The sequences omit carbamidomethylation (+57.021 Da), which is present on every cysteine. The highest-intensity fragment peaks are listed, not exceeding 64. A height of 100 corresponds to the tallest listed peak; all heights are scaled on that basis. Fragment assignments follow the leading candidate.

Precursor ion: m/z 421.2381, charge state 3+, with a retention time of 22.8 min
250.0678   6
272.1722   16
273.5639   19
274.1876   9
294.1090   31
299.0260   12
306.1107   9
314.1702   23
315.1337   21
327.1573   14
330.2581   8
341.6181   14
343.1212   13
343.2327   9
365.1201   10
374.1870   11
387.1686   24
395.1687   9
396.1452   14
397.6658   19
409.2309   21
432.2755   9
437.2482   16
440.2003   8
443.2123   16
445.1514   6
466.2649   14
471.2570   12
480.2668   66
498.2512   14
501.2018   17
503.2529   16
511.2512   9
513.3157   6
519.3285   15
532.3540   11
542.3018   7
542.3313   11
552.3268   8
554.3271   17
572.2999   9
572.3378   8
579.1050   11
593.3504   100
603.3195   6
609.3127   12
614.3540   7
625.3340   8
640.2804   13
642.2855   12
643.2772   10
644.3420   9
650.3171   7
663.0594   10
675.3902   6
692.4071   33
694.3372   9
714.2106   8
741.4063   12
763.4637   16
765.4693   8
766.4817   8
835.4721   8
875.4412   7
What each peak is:
272.1722  y2 +PR
409.2309  y3 +H
480.2668  y4 +A
593.3504  y5 +L
763.4637  y7 +AV
675.3902  y6-NH3
835.4721  b9-H2O
Assignment: LAGEQAVLAHPR
Probability: 0.99
Other candidates: none found
Modified residues: none; Molecular formula: C55H92N18O16; Calculated monoisotopic mass: 1260.6939 Da; Error: -1.1 ppm; Cleavages seen: 5 of 11; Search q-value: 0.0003; Source protein: dTDP-4-dehydrorhamnose reductase (CCNA_03730, A0A0H3CFS1); Species: Caulobacter vibrioides

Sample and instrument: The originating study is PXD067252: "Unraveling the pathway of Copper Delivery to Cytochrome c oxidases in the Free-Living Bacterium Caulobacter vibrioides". Sample origin: Caulobacter vibrioides NA1000. Conditions of this sample: strain: NA1000; material: whole cells. Proteolysis: trypsin. Data were collected on timsTOF Pro.